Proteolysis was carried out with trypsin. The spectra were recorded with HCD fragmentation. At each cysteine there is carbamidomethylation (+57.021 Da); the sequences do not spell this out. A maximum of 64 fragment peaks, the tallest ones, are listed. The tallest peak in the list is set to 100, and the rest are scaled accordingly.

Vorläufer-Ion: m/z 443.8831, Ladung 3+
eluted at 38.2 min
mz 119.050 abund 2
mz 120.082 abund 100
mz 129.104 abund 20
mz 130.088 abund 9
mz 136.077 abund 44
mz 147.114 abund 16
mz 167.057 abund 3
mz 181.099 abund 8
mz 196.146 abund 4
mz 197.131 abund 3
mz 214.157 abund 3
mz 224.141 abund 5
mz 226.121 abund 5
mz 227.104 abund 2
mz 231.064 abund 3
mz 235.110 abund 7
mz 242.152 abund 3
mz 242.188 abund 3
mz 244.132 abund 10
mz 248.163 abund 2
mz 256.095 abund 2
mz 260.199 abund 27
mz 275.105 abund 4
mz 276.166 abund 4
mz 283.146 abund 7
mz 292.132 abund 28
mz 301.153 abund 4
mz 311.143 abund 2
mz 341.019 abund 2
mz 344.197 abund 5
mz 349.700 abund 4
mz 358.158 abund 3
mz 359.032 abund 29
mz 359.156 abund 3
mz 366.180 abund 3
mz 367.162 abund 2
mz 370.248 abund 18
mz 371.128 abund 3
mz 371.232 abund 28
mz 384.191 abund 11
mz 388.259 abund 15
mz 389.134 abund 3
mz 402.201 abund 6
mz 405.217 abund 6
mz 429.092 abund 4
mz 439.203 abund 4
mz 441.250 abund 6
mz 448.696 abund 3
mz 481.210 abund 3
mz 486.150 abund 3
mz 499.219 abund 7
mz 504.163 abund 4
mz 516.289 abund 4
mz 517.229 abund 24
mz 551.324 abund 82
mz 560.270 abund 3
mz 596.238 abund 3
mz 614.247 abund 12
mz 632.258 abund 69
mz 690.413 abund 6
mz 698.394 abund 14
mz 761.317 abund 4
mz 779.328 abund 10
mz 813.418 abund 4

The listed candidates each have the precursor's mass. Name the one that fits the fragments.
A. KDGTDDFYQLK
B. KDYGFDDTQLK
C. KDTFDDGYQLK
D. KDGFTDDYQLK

Selected: A, KDGTDDFYQLK.

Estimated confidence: secure
Labelled peaks: 147.114 (y1), 260.199 (y2), 388.259 (y3), 551.324 (y4), 276.166 (y4^2), 698.394 (y5), 349.700 (y5^2), 813.418 (y6), 244.132 (b2), 301.153 (b3), 402.201 (b4), 517.229 (b5), 632.258 (b6), 779.328 (b7), 129.104 (y1-H2O), 130.088 (y1-NH3), 242.188 (y2-H2O), 370.248 (y3-H2O), 371.232 (y3-NH3), 226.121 (b2-H2O), 227.104 (b2-NH3), 283.146 (b3-H2O), 384.191 (b4-H2O), 499.219 (b5-H2O), 614.247 (b6-H2O), 761.317 (b7-H2O), 214.157 (int. QL-CO), 231.064 (int. DD), 242.152 (int. QL), 292.132 (int. YQ), 311.143 (int. FY), 389.134 (int. DGTD), 405.217 (int. YQL), 439.203 (int. FYQ), 120.082 (Imm-F), 136.077 (Imm-Y)